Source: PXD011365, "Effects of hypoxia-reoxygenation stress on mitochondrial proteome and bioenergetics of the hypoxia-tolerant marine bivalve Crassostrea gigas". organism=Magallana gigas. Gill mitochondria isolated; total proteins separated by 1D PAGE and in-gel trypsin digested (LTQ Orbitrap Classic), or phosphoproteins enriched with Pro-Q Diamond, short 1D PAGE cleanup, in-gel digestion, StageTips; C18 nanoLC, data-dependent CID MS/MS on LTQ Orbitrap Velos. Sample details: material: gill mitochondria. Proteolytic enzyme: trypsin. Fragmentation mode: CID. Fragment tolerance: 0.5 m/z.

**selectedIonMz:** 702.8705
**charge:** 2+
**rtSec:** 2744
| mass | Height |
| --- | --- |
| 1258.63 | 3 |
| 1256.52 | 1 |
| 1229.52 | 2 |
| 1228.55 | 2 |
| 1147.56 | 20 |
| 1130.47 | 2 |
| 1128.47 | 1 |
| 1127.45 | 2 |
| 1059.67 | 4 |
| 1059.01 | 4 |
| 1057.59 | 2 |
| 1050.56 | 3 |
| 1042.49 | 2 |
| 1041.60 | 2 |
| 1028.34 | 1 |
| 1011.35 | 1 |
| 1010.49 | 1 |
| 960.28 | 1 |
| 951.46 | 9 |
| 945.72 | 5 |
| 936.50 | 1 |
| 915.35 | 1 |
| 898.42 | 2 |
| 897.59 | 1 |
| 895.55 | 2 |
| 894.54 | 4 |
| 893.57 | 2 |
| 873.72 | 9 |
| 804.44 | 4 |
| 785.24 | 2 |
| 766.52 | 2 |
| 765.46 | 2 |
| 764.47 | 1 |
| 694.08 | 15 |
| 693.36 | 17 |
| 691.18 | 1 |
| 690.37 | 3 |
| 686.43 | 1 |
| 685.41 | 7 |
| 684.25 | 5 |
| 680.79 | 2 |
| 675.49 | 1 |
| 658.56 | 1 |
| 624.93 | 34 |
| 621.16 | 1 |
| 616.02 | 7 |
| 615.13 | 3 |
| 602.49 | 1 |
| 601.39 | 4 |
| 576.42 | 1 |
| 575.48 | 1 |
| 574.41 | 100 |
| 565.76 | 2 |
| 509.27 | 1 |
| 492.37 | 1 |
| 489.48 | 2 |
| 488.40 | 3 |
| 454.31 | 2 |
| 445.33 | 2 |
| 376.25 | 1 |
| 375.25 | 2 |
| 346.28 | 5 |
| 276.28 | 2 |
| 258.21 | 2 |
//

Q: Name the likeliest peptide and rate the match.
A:
1. GVTPVFNNMVAQK [0.99]

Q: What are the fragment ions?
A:
- y3, 346.28
- y4, 445.33
- y10²⁺, 574.41
- b6, 601.39
- b6 M+1, 602.49
- y11-H2O²⁺, 616.02
- y11²⁺, 624.93
- y6, 690.37
- y6 M+1, 691.18
- p-H2O²⁺, 694.08
- y7, 804.44
- y8, 951.46
- y9, 1050.56
- b10, 1059.67
- y10, 1147.56
- b12, 1258.63

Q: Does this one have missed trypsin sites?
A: No site was missed.

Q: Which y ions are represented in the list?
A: y3, y4, y6, y7, y8, y9, y10 and y11.